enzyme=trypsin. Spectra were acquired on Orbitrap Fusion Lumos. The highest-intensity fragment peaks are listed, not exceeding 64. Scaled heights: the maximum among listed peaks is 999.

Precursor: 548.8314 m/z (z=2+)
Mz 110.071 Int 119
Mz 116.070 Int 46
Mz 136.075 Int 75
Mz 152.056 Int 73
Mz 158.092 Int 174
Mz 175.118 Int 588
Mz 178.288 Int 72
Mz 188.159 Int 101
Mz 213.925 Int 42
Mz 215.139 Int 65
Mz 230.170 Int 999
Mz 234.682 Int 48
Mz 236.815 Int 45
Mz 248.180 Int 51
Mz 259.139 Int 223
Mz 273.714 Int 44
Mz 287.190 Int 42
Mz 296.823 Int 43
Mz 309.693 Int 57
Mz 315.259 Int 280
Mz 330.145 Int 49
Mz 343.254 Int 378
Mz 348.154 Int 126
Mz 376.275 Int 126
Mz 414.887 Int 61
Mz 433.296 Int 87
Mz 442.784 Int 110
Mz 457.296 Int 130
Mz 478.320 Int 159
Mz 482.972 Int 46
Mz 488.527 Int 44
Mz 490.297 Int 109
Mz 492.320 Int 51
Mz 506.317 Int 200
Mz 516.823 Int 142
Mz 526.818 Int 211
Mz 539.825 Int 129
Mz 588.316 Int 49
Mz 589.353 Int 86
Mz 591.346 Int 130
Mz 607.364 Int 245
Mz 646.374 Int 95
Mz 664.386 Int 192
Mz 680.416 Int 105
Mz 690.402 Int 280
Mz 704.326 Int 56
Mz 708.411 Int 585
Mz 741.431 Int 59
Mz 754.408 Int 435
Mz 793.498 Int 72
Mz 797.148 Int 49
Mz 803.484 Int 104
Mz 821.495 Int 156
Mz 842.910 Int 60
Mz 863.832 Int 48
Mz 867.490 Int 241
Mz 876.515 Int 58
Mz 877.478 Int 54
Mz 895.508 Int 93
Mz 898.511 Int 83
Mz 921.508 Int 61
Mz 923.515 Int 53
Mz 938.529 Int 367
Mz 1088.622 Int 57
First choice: [+229.1629]-IYTTITR
Conf.: very strong, 98%
Mods: a TMT 6/10/11-plex tag on the N-terminus; Formula: C47[13C]4H86N11[15N]O14; Calculated monoisotopic mass: 1095.6491 Da; Share of listed intensity explained: 60%; Bond coverage: 6 of 6; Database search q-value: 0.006; Residues the ladder does not order: none
Fragment ions:
Mz 110.071 Int 119 ?
Mz 116.070 Int 46 ?
Mz 136.075 Int 75 immonium Y
Mz 152.056 Int 73 ?
Mz 158.092 Int 174 y1-NH3
Mz 175.118 Int 588 y1
Mz 178.288 Int 72 ?
Mz 188.159 Int 101 ?
Mz 213.925 Int 42 ?
Mz 215.139 Int 65 int TI
Mz 230.170 Int 999 intact tag
Mz 234.682 Int 48 ?
Mz 236.815 Int 45 ?
Mz 248.180 Int 51 ?
Mz 259.139 Int 223 y2-NH3
Mz 273.714 Int 44 ?
Mz 287.190 Int 42 ?
Mz 296.823 Int 43 ?
Mz 309.693 Int 57 ?
Mz 315.259 Int 280 a1
Mz 330.145 Int 49 ?
Mz 343.254 Int 378 b1
Mz 348.154 Int 126 ?
Mz 376.275 Int 126 ?
Mz 414.887 Int 61 ?
Mz 433.296 Int 87 ?
Mz 442.784 Int 110 ?
Mz 457.296 Int 130 ?
Mz 478.320 Int 159 a2
Mz 482.972 Int 46 ?
Mz 488.527 Int 44 ?
Mz 490.297 Int 109 y4
Mz 492.320 Int 51 ?
Mz 506.317 Int 200 b2
Mz 516.823 Int 142 ?
Mz 526.818 Int 211 ?
Mz 539.825 Int 129 precursor-H2O²⁺
Mz 588.316 Int 49 ?
Mz 589.353 Int 86 b3-H2O
Mz 591.346 Int 130 y5
Mz 607.364 Int 245 b3
Mz 646.374 Int 95 ?
Mz 664.386 Int 192 ?
Mz 680.416 Int 105 a4
Mz 690.402 Int 280 b4-H2O
Mz 704.326 Int 56 ?
Mz 708.411 Int 585 b4
Mz 741.431 Int 59 ?
Mz 754.408 Int 435 y6
Mz 793.498 Int 72 a5
Mz 797.148 Int 49 ?
Mz 803.484 Int 104 b5-H2O
Mz 821.495 Int 156 b5
Mz 842.910 Int 60 ?
Mz 863.832 Int 48 ?
Mz 867.490 Int 241 ?
Mz 876.515 Int 58 ?
Mz 877.478 Int 54 ?
Mz 895.508 Int 93 ?
Mz 898.511 Int 83 ?
Mz 921.508 Int 61 ?
Mz 923.515 Int 53 ?
Mz 938.529 Int 367 ?
Mz 1088.622 Int 57 ?